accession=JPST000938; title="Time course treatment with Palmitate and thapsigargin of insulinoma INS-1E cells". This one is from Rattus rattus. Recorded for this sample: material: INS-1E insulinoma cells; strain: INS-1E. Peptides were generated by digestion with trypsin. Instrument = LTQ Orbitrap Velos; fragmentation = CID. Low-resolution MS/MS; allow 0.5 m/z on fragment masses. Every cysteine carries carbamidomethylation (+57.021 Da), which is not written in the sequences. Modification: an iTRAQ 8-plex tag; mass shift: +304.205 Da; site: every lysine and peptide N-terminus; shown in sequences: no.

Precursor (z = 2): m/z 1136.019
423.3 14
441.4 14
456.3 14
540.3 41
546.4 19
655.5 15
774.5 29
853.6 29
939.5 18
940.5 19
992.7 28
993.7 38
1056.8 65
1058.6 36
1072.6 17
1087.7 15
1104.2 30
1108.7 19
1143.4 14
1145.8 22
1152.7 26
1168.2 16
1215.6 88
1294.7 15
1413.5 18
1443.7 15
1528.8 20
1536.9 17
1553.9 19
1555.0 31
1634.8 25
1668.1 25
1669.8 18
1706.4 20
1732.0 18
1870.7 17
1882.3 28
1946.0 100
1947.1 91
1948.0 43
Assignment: FALSAM(ox)DM(ox)EQRDYDSR, high
Elemental formula: C87[13C]7H147N26[15N]O34S2; Theoretical neutral mass: 2270.0250 Da; Share of listed intensity explained: 23%; Backbone bonds with an ion: 4 of 15; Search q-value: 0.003; Protein: Glutaminase kidney isoform, mitochondrial (Gls, P13264); Position in protein: 577-592; Residues the ladder does not order: F1-D7, M8-E9, Q10-R11, Y13-R16
What each peak is: y4 540.3, y5 655.5, y7 939.5, y9 1215.6, b7 1056.8, b12 1732.0, b10-17 1443.7